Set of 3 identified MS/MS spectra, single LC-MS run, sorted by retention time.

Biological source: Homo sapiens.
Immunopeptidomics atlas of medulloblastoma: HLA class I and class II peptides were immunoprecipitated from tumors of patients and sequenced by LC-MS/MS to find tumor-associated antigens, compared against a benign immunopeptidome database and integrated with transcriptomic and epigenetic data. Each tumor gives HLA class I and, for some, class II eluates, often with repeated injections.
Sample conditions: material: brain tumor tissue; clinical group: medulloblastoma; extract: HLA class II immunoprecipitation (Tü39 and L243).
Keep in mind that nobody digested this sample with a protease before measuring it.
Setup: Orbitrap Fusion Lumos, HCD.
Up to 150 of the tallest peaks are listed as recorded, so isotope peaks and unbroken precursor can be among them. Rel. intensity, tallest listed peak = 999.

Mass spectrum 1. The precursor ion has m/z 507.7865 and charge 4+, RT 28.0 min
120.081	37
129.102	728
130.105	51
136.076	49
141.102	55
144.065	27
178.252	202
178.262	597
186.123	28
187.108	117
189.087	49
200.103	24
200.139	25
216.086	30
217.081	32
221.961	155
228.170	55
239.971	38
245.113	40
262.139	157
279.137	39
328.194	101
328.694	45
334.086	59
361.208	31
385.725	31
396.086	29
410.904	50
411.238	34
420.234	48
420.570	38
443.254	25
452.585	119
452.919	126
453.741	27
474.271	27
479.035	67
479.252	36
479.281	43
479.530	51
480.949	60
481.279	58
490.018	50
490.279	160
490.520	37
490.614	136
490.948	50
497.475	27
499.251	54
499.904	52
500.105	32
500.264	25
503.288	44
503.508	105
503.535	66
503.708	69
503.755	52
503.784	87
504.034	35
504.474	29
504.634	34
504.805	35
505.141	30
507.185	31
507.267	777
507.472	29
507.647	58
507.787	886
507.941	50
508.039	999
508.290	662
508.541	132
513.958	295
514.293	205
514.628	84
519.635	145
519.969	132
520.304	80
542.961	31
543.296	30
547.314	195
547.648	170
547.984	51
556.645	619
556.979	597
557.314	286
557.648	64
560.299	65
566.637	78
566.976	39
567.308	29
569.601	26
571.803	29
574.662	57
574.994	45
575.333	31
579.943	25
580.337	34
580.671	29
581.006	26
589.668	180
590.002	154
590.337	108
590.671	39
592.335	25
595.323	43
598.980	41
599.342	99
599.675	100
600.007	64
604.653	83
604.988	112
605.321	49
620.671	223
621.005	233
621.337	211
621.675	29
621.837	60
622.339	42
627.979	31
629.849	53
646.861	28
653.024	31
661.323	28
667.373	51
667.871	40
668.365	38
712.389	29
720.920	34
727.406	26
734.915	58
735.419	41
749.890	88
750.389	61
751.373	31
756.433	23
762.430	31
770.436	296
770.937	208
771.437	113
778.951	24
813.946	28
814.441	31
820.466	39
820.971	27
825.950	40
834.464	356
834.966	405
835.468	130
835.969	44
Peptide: VYRRHGRAYVPIAQVKD (high)
Explained intensity: 51% | Precursor neutral mass: 2027.117 Da | Residues the ladder does not order: V1-R4, H5-V10, K16-D17
Peak annotations: 508.039 precursor^4 iso1, 507.787 precursor^4, 508.290 precursor^4 iso2, 556.645 b14^3, 556.979 b14^3 iso1, 834.966 b14^2 iso1, 834.464 b14^2, 770.436 y7, 513.958 b13^3, 557.314 b14^3 iso2, 514.293 b13^3 iso1, 589.668 b15^3, 490.279 b12^3, 262.139 y2, 590.002 b15^3 iso1, 490.614 b12^3 iso1, 508.541 precursor^4 iso3, 835.468 b14^2 iso2, 452.919 b11^3 iso1, 452.585 b11^3, 771.437 y7 iso1, 590.337 b15^3 iso2, 328.194 y6-H2O^2, 503.784 precursor-NH3^4 iso1, 514.628 b13^3 iso2, 503.535 precursor-NH3^4, 560.299 y5, 557.648 b14^3 iso3, 734.915 b12^2, 629.849 b10^2, 490.948 b12^3 iso2, 136.076 imm(Y), 420.234 b10^3, 328.694 y6-H2O^2 iso1, 835.969 b14^2 iso3, 503.288 precursor-H2O^4, 735.419 b12^2 iso1, 245.113 y2-NH3, 825.950 b14-NH3^2, 590.671 b15^3 iso3, 420.570 b10^3 iso1, 504.034 precursor-NH3^4 iso2, 361.208 y3, 385.725 y7^2, 571.803 b9-NH3^2, 727.406 y13^2

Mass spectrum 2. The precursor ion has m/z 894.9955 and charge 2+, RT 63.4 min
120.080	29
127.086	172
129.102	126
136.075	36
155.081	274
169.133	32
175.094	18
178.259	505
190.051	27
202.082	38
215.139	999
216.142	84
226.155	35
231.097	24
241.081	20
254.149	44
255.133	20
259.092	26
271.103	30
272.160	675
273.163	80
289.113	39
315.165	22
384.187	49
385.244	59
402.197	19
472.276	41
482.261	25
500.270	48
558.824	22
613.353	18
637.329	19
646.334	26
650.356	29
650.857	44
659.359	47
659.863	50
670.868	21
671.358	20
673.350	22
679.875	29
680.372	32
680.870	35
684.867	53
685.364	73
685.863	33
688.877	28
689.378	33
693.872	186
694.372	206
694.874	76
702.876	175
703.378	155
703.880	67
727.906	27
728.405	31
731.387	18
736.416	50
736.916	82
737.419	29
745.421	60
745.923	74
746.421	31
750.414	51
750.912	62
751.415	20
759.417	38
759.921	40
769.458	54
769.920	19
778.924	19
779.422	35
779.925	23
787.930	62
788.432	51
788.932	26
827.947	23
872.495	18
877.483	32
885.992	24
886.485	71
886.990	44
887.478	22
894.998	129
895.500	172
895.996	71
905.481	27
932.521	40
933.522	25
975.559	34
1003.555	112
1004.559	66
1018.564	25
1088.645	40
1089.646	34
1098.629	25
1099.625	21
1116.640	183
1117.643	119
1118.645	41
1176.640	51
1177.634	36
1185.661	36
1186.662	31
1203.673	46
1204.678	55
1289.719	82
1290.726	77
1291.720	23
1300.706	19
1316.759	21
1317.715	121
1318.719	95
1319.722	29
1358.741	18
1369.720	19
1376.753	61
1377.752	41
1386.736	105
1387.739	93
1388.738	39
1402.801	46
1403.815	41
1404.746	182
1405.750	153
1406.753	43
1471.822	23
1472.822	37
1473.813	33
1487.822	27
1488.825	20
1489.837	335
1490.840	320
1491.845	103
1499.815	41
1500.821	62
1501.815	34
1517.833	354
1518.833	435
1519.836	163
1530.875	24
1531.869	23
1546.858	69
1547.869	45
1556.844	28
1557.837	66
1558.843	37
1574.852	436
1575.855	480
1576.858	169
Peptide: EEKILRYALSNSIGPV (high)
Explained intensity: 83% | Precursor neutral mass: 1787.976 Da | Residues the ladder does not order: P15-V16
Peak annotations: 215.139 y2, 272.160 y3, 1575.855 b14 iso1, 1574.852 b14, 1518.833 b13 iso1, 1517.833 b13, 1489.837 a13, 1490.840 a13 iso1, 155.081 internal-GP, 694.372 b12-H2O^2 iso1, 693.872 b12-H2O^2, 1116.640 b9, 1404.746 b12, 702.876 b12^2, 895.500 precursor^2 iso1, 127.086 internal-GP-CO, 1576.858 b14 iso2, 1519.836 b13 iso2, 703.378 b12^2 iso1, 1405.750 b12 iso1, 894.998 precursor^2, 1317.715 b11, 1117.643 b9 iso1, 1003.555 b8, 1386.736 b12-H2O, 1491.845 a13 iso2, 1318.719 b11 iso1, 1387.739 b12-H2O iso1, 216.142 y2 iso1, 1289.719 y12, 273.163 y3 iso1, 1290.726 y12 iso1, 694.874 b12-H2O^2 iso2, 895.996 precursor^2 iso2, 886.485 precursor-NH3^2, 1546.858 a14, 703.880 b12^2 iso2, 1557.837 b14-NH3, 1004.559 b8 iso1, 787.930 b14^2, 1500.821 b13-H2O iso1, 750.912 b13-NH3^2, 1376.753 a12, 385.244 y4, 1204.678 b10 iso1, 769.458 b6, 750.414 b13-H2O^2, 1176.640 y11, 788.432 b14^2 iso1, 659.863 b11^2 iso1, 500.270 b4, 659.359 b11^2, 1203.673 b10, 1402.801 y13, 1547.869 a14 iso1, 650.857 b11-H2O^2 iso1, 886.990 precursor-NH3^2 iso1, 254.149 y3-H2O, 1406.753 b12 iso2, 1118.645 b9 iso2, 1499.815 b13-H2O, 1377.752 a12 iso1, 472.276 y5, 1403.815 y13 iso1, 1088.645 a9, 932.521 b7, 759.921 b13^2 iso1, 1388.738 b12-H2O iso2, 289.113 internal-SNS, 202.082 internal-SN, 759.417 b13^2, 1558.843 b14-NH3 iso1, 1177.634 y11 iso1, 1185.661 b10-H2O, 136.075 imm(Y), 779.422 b14-NH3^2, 1089.646 a9 iso1, 1501.815 b13-H2O iso2, 975.559 a8, 1186.662 b10-H2O iso1, 271.103 internal-SNS-H2O, 1319.722 b11 iso2, 650.356 b11-H2O^2, 1556.844 b14-H2O, 259.092 b2, 788.932 b14^2 iso2, 482.261 b4-H2O, 1098.629 b9-H2O, 933.522 b7 iso1, 231.097 a2, 885.992 precursor-H2O^2, 827.947 b15-NH3^2, 779.925 b14-NH3^2 iso1, 1291.720 y12 iso2, 673.350 y7, 315.165 internal-LSN, 558.824 b9^2, 1099.625 b9-H2O iso1, 241.081 b2-H2O, 751.415 b13-NH3^2 iso1, 778.924 b14-H2O^2, 402.197 internal-LSNS, 613.353 b5

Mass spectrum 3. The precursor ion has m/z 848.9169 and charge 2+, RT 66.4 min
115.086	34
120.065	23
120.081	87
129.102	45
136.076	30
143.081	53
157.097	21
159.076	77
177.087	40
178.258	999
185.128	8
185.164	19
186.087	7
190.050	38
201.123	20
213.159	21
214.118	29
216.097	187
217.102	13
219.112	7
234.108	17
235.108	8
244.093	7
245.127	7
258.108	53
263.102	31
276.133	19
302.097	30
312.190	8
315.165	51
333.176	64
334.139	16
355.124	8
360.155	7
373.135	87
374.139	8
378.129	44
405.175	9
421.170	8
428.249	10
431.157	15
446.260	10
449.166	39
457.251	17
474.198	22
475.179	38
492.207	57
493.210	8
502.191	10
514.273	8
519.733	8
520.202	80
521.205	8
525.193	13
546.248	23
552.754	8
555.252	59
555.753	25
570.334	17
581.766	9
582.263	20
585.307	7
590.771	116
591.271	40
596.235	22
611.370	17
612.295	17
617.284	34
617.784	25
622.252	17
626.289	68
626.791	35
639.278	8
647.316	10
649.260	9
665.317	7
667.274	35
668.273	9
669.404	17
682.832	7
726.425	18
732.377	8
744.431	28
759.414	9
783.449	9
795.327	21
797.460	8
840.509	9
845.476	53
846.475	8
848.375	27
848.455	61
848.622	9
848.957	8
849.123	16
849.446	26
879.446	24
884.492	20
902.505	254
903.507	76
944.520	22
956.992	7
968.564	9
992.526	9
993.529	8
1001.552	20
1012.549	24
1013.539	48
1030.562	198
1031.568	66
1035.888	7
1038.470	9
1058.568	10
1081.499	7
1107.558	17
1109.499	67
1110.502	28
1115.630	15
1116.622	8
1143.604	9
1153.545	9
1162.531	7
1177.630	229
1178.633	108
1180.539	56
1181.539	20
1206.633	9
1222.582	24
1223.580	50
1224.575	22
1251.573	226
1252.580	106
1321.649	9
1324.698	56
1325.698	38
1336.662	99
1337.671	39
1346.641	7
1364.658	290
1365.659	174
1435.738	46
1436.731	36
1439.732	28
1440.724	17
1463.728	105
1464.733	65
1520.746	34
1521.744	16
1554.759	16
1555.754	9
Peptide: AADDFFQGTRAALVGGT (high)
Explained intensity: 72% | Precursor neutral mass: 1695.819 Da | Residues the ladder does not order: none
Peak annotations: 1364.658 b13, 902.505 y10, 1177.630 y12, 1251.573 b12, 1030.562 y11, 216.097 y3-H2O, 1365.659 b13 iso1, 590.771 b11^2, 1178.633 y12 iso1, 1252.580 b12 iso1, 1463.728 b14, 1336.662 a13, 373.135 b4, 120.081 imm(F), 520.202 b5, 159.076 y2-H2O, 903.507 y10 iso1, 626.289 b12^2, 1109.499 b10, 1031.568 y11 iso1, 1464.733 b14 iso1, 333.176 y4, 555.252 b10^2, 492.207 a5, 1180.539 b11, 1324.698 y13, 258.108 b3, 143.081 b2, 845.476 y9, 315.165 y4-H2O, 1223.580 a12, 1013.539 y11-NH3, 1435.738 a14, 129.102 internal-VG-CO, 378.129 internal-DDF, 591.271 b11^2 iso1, 177.087 y2, 1337.671 a13 iso1, 449.166 internal-ADDF, 1325.698 y13 iso1, 1436.731 a14 iso1, 626.791 b12^2 iso1, 667.274 b6, 1520.746 b15, 617.284 b12-H2O^2, 115.086 a2, 263.102 internal-DF, 302.097 internal-ADD, 214.118 internal-VGG, 1110.502 b10 iso1, 744.431 y8, 1439.732 y14, 617.784 b12-H2O^2 iso1, 555.753 b10^2 iso1, 1012.549 y11-H2O, 120.065 y1, 546.248 b10-H2O^2, 1224.575 a12 iso1, 157.097 internal-VG, 795.327 b7, 213.159 internal-LV, 884.492 y10-H2O, 582.263 b11-NH3^2, 1181.539 b11 iso1, 185.164 internal-LV-CO, 276.133 internal-FQ, 726.425 y8-H2O, 234.108 y3, 1440.724 y14 iso1, 1521.744 b15 iso1, 1554.759 y15, 217.102 y3-H2O iso1, 525.193 internal-DDFF, 428.249 y5-H2O, 446.260 y5, 502.191 b5-H2O, 649.260 b6-H2O, 1555.754 y15 iso1, 581.766 b11-H2O^2, 668.273 b6 iso1, 521.205 b5 iso1, 639.278 a6, 185.128 internal-AL, 846.475 y9 iso1, 235.108 internal-DF-CO, 374.139 b4 iso1, 493.210 a5 iso1, 355.124 b4-H2O, 1346.641 b13-H2O, 1081.499 a10, 682.832 b13^2, 186.087 internal-QG, 1162.531 b11-H2O